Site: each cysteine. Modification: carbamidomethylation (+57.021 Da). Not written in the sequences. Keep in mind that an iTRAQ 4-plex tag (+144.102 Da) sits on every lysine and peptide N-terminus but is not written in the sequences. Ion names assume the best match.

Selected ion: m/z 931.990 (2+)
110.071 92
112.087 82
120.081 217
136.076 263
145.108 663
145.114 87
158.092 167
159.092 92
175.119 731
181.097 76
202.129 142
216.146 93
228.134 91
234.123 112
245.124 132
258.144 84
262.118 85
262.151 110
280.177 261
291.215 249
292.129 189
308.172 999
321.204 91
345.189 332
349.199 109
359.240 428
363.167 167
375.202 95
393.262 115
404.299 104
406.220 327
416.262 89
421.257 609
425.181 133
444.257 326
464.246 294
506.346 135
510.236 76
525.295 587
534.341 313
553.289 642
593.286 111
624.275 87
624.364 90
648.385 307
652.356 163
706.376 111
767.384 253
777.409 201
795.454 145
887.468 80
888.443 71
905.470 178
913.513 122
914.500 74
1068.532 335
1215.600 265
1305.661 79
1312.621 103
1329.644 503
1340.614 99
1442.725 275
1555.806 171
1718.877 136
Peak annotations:
175.119 → y1
262.151 → y2
464.246 → y4
593.286 → y5
706.376 → y6
777.409 → y7
905.470 → y8
1068.532 → y9
1215.600 → y10
1329.644 → y11
1442.725 → y12
1555.806 → y13
308.172 → b1
421.257 → b2
534.341 → b3
648.385 → b4
795.454 → b5
158.092 → y1-NH3
245.124 → y2-NH3
345.189 → y3-H2O
888.443 → y8-NH3
1312.621 → y11-NH3
280.177 → a1
393.262 → a2
506.346 → a3
228.134 → IN internal
234.123 → NF-CO internal
262.118 → NF internal
292.129 → YQ internal
363.167 → YQA internal
375.202 → INF internal
425.181 → NFY internal
510.236 → FYQA internal
112.087 → R-NH3 immonium
120.081 → F immonium
136.076 → Y immonium
145.108 → tag ion
Shortlist:
1. YLINFYQAIETTSR	0.99
Mods: only the fixed ones
Calculated monoisotopic mass: 1861.9696 Da
Intensity explained: 66%
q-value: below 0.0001
Observed mass: 1861.965 Da

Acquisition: Sample from Mus musculus. The sample: material: sperm; itraq mix: Cmtm4 knockout and wild type. Proteolysis was carried out with trypsin. The instrument in this experiment was Q Exactive.